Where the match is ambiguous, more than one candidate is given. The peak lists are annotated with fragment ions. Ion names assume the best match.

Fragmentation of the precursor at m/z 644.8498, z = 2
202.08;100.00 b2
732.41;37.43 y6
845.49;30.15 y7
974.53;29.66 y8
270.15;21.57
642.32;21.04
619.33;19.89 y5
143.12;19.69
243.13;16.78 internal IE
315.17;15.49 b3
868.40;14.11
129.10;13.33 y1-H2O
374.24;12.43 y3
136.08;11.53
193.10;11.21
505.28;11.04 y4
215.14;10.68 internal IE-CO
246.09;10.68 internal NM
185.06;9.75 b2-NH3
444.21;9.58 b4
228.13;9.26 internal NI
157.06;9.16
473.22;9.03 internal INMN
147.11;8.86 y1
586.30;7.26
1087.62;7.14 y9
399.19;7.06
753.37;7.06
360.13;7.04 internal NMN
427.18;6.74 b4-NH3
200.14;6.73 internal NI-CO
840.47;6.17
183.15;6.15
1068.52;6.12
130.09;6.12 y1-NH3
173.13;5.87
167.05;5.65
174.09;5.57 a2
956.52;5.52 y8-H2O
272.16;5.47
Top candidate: SNIEIINMNIK
Confidence: very strong, 99%
Elemental formula: C55H97N15O18S | Calculated mass: 1287.6857 Da | Precursor mass error: -0.5 ppm | Intensity explained: 71% | Bond coverage: 8 of 10 | Source protein: Magnesium transporter (CD630_14250, Q18BU8) | Taxon: Clostridioides difficile | Observed mass: 1287.685 Da

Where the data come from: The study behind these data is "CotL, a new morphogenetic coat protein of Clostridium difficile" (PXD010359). Sample source (organism): Clostridioides difficile 630. The sample: strain: 630; material: spores; extract: total spore proteins, urea 8 M. enzyme=trypsin. Run on Q Exactive HF, fragmented with HCD.